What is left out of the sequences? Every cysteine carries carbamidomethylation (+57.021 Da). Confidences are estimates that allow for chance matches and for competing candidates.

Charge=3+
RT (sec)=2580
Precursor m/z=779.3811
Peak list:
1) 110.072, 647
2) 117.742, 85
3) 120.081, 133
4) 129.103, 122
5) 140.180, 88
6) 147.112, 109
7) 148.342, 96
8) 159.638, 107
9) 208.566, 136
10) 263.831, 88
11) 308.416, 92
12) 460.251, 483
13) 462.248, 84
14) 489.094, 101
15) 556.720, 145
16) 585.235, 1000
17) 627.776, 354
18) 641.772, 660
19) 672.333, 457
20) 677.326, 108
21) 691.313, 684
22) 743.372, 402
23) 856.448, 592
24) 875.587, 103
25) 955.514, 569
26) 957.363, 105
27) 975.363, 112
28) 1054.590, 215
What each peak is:
460.251	y4
672.333	y6 +PD
743.372	y7 +A
856.448	y8 +I
955.514	y9 +V
1054.590	y10 +V
975.363	b9
556.720	b10++ +H
585.235	b11++ +G
641.772	b12++ +L
691.313	b13++ +V
957.363	b9-H2O
110.072	Imm-H
Interpretation: [Formyl]-SGYHQSASEHGLVVIAPDTSPR
Confidence: outside chance, 30%
Measured neutral mass: 2335.121 Da

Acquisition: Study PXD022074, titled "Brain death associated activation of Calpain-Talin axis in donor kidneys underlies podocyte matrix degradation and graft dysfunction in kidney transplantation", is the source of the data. Material from Homo sapiens was analysed. Sample details: run type: fraction series; material: kidney cortex biopsy, pooled; fraction: gel slice 17. Enzyme: trypsin. For these measurements the instrument was Q Exactive HF.